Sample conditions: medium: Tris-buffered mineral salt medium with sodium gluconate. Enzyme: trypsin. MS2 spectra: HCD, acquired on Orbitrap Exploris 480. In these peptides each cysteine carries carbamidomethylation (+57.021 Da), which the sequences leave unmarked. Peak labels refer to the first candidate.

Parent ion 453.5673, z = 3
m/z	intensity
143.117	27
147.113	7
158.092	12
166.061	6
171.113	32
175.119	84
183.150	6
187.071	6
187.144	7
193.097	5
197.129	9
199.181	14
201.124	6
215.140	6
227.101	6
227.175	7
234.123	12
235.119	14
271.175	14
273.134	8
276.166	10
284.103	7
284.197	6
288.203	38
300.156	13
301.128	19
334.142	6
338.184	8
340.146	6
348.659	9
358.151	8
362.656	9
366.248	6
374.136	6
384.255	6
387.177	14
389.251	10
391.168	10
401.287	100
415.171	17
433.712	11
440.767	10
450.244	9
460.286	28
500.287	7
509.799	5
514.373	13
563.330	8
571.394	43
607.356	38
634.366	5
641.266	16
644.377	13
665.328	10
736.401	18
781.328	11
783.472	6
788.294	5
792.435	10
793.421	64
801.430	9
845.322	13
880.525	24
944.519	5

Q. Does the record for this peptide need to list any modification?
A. Yes, it carries oxidation on M7.

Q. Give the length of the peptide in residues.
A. 12 amino acid residues.

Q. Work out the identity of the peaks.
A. y1+ (175.119); y2+ (288.203); y3+ (401.287); y4+ (514.373); y5+ (571.394); y8+ (944.519); b4+ (415.171); b6+ (641.266); b7+ (788.294); b8+ (845.322); y1-NH3+ (158.092); y2-NH3+ (271.175); y3-NH3+ (384.255); y7-CH4SO+ (783.472); y8-CH4SO+ (880.525); b8-CH4SO+ (781.328); a4+ (387.177); int. GLL (284.197); int. GYH (358.151); int. PEM(+15.99) (374.136)

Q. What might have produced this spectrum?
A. GGYHPEM(+15.99)GLLLR
Confidence in the match: firm